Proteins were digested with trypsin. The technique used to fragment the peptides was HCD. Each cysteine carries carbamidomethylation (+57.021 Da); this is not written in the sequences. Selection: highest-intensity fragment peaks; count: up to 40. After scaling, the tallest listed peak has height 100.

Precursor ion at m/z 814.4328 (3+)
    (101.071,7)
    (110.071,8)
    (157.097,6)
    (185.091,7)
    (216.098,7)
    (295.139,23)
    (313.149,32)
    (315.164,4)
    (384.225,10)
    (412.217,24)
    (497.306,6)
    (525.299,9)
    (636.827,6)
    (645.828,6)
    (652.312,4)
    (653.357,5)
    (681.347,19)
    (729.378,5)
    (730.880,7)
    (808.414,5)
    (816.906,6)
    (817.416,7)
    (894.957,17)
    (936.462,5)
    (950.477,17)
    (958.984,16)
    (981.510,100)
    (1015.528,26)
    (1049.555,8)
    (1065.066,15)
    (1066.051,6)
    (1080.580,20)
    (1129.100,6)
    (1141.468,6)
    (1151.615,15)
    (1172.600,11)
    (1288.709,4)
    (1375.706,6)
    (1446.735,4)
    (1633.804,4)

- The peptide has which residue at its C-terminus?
  R = arginine.

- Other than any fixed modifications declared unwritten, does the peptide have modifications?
  No, nothing to report.

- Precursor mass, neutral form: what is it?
  The expression (m/z − 1.00728) × 3 evaluates to 2440.277 Da.

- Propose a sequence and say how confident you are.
  PSQVLQGVWASHAVPSGFGFTLR, secure

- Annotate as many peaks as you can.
  101.071 Q immonium; 110.071 H immonium; 157.097 a2+; 185.091 b2+; 216.098 int(SQ); 295.139 b3-H2O+; 313.149 b3+; 315.164 int(SQV); 384.225 a4+; 412.217 b4+; 497.306 a5+; 525.299 b5+; 636.827 b12-H2O++; 645.828 b12++; 653.357 b6+; 681.347 b13++; 730.880 b14++; 808.414 p-H2O+++; 816.906 y15++; 894.957 y17++; 950.477 y18-NH3++; 958.984 y18++; 981.510 y9+; 1015.528 y19++; 1065.066 y20++; 1080.580 y10+; 1129.100 y21++; 1151.615 y11+; 1172.600 y22++; 1375.706 y13+; 1446.735 y14+

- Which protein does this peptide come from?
  Integrin alpha-8 (ITGA8, P53708), residues 433 to 455.

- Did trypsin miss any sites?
  No.

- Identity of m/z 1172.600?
  At m/z 1172.600 the ion is y22++, which denotes the last 22 residues (SQVLQGVWASHAVPSGFGFTLR), charge 2+.